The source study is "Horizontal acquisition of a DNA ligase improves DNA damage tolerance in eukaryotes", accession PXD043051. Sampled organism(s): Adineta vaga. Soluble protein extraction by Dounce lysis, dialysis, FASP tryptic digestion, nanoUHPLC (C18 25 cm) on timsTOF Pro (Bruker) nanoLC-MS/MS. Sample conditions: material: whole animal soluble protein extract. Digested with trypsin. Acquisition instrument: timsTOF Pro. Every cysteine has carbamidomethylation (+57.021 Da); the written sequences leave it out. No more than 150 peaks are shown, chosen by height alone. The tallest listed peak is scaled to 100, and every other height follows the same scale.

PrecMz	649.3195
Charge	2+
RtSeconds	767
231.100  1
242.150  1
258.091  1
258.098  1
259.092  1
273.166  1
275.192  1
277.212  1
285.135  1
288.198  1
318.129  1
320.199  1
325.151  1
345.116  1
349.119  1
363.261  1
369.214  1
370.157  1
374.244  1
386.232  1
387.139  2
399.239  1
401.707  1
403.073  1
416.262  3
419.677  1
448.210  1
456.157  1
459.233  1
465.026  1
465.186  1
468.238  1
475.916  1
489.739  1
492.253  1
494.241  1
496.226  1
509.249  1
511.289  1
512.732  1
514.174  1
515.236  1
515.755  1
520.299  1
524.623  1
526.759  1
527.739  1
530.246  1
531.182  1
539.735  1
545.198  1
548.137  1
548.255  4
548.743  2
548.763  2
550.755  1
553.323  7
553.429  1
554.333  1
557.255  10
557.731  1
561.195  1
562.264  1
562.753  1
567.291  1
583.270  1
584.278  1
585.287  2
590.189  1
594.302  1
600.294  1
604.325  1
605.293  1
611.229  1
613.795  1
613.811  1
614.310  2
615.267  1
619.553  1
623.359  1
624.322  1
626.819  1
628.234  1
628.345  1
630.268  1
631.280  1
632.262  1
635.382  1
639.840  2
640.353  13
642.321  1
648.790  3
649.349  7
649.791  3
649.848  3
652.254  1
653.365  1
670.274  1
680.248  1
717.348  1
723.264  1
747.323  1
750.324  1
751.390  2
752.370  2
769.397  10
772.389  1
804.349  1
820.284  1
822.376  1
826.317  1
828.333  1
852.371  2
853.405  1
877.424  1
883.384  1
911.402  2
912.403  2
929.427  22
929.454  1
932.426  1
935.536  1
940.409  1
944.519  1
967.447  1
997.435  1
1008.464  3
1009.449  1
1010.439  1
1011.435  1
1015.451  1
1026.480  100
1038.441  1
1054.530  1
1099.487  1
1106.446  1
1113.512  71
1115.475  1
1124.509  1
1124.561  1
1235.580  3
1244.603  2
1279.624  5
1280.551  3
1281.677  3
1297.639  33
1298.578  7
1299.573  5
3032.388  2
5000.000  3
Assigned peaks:
mz,ion
242.15,internal QL
258.09,internal PC
369.21,b4
399.24,y3-17
416.26,y3
514.17,internal CESH
548.26,y9-18^2
548.74,y9-17^2
553.32,y4
557.26,y9^2
562.26,b10^2
605.29,y10-17^2
611.23,internal PCESH
640.35,y5
751.39,y6-18
752.37,y6-17
769.40,y6
929.43,y7
1008.46,y8-18
1009.45,y8-17
1010.44,b9
1011.44,b9 iso1
1026.48,y8
1113.51,y9
1297.64,p
Sequence: AISPCESHQLR
Conf.: confident
Modified residues: only the fixed ones; Precursor error: -0.0 ppm; Share of listed intensity explained: 68%; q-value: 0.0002; Precursor neutral mass: 1296.624 Da; Residues the ladder does not order: A1-I2